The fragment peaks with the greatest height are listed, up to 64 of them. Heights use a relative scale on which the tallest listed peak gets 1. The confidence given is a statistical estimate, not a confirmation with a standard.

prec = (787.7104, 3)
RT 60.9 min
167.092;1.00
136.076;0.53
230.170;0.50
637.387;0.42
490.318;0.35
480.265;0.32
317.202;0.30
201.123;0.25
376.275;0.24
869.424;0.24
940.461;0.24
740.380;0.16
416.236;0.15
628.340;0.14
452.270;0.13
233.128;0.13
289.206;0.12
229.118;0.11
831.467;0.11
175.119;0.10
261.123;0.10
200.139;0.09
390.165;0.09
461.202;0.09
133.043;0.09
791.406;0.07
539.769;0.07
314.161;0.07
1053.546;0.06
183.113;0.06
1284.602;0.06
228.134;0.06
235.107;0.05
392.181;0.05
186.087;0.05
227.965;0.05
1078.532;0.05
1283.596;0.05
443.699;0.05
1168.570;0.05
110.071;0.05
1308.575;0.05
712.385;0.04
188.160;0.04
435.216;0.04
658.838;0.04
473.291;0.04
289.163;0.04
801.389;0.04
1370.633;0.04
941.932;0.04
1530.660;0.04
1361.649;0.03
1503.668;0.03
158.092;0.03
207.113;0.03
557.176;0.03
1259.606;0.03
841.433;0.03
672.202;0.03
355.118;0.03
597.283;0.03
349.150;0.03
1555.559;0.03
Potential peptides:
1. [+229.1629]-SYPYEAIDDSC[+57.0215]H[+57.0215]FNK[+229.1629] 0.90
Formula: C99[13C]8H155N23[15N]2O33S | Monoisotopic mass: 2360.1149 Da | Intensity explained: 70% | Bond coverage: 13 of 14 | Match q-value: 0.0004 | Neutral mass: 2360.109 Da
Fragment assignments:
167.092;1.00 (unknown)
136.076;0.53 (imm Y)
230.170;0.50 (tag ion)
637.387;0.42 (y3)
490.318;0.35 (y2)
480.265;0.32 (b2)
317.202;0.30 (b1)
201.123;0.25 (internal-ID-CO)
376.275;0.24 (y1)
869.424;0.24 (b5)
940.461;0.24 (b6)
740.380;0.16 (b4)
416.236;0.15 (y4^2)
628.340;0.14 (unknown)
452.270;0.13 (a2)
233.128;0.13 (internal-YP-CO)
289.206;0.12 (a1)
229.118;0.11 (internal-ID)
831.467;0.11 (y4)
175.119;0.10 (unknown)
261.123;0.10 (internal-YP)
200.139;0.09 (unknown)
390.165;0.09 (internal-PYE)
461.202;0.09 (internal-PYEA)
133.043;0.09 (imm C(cam))
791.406;0.07 (unknown)
539.769;0.07 (y6^2)
314.161;0.07 (unknown)
1053.546;0.06 (b7)
183.113;0.06 (unknown)
1284.602;0.06 (b9 13C)
228.134;0.06 (unknown)
235.107;0.05 (unknown)
392.181;0.05 (unknown)
186.087;0.05 (unknown)
227.965;0.05 (unknown)
1078.532;0.05 (y6)
1283.596;0.05 (b9)
443.699;0.05 (unknown)
1168.570;0.05 (b8)
110.071;0.05 (imm H)
1308.575;0.05 (y8)
712.385;0.04 (a4)
188.160;0.04 (unknown)
435.216;0.04 (unknown)
658.838;0.04 (unknown)
473.291;0.04 (y2-NH3)
289.163;0.04 (unknown)
801.389;0.04 (unknown)
1370.633;0.04 (b10)
941.932;0.04 (unknown)
1530.660;0.04 (b11)
1361.649;0.03 (unknown)
1503.668;0.03 (unknown)
158.092;0.03 (unknown)
207.113;0.03 (unknown)
557.176;0.03 (internal-DSC[+57.0215]H[+57.0215])
1259.606;0.03 (unknown)
841.433;0.03 (a5)
672.202;0.03 (unknown)
355.118;0.03 (internal-C[+57.0215]H[+57.0215])
597.283;0.03 (y7^2)
349.150;0.03 (unknown)
1555.559;0.03 (unknown)

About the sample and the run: Sample organism: Drosophila melanogaster. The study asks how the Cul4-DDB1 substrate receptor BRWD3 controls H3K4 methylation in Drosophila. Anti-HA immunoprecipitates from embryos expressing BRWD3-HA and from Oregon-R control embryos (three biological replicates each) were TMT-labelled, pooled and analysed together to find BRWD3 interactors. Experimental condition: material: embryos; time: 18-24 h after egg laying; extract: anti-HA immunoprecipitation; mixed conditions: BRWD3-HA IP and Oregon-R control IP, 3 replicates each. Proteins were subjected to digestion with trypsin. Instrument used: Orbitrap Fusion. Fragmentation used: HCD.